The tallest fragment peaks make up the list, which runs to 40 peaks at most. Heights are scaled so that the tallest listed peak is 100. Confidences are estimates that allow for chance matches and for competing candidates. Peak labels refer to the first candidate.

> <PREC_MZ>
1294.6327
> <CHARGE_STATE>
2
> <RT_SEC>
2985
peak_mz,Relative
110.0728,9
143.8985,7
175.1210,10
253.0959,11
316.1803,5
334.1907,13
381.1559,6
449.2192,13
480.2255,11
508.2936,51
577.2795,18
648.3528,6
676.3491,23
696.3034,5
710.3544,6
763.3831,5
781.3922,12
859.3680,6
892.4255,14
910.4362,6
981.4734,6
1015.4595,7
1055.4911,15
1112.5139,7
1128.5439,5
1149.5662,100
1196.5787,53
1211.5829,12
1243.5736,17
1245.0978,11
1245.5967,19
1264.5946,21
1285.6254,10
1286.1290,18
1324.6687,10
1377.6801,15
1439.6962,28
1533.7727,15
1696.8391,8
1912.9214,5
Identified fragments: y1 +R at 175.1210; y4 +GLY at 508.2936; y6 +SD at 710.3544; y7 +A at 781.3922; y8 +E at 910.4362; y9 +A at 981.4734; y11 +PA at 1149.5662; y12 +D at 1264.5946; y13 +I at 1377.6801; y15 +GV at 1533.7727; y16 +Y at 1696.8391; y18 +SE at 1912.9214; y22²⁺ at 1196.5787; y23²⁺ +P at 1245.0978; b3 +VPH at 334.1907; b4 +D at 449.2192; b5 +Q at 577.2795; b6 +V at 676.3491; b7 +S at 763.3831; b8 +E at 892.4255; b9 +Y at 1055.4911; b10 +G at 1112.5139; b11 +V at 1211.5829; b12 +I at 1324.6687; b13 +D at 1439.6962; b3-H2O at 316.1803; a6 at 648.3528; precursor-H2O²⁺ at 1285.6254; precursor-NH3²⁺ at 1286.1290; int. HD at 253.0959; int. HDQ at 381.1559; int. HDQV at 480.2255; H immonium at 110.0728; y23²⁺ isotope at 1245.5967
Rank 1: VPHDQVSEYGVIDPAAEASDGLYR
Chance of being right: 99%
Modifications: none | Elemental formula: C113H170N30O40 | Monoisotopic mass: 2587.2191 Da | Error: +12.3 ppm | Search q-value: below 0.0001 | Neutral mass: 2587.251 Da

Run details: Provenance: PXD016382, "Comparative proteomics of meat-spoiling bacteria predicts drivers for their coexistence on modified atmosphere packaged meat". Enzymatic digestion was performed using trypsin. Acquisition: HCD on Q Exactive HF-X.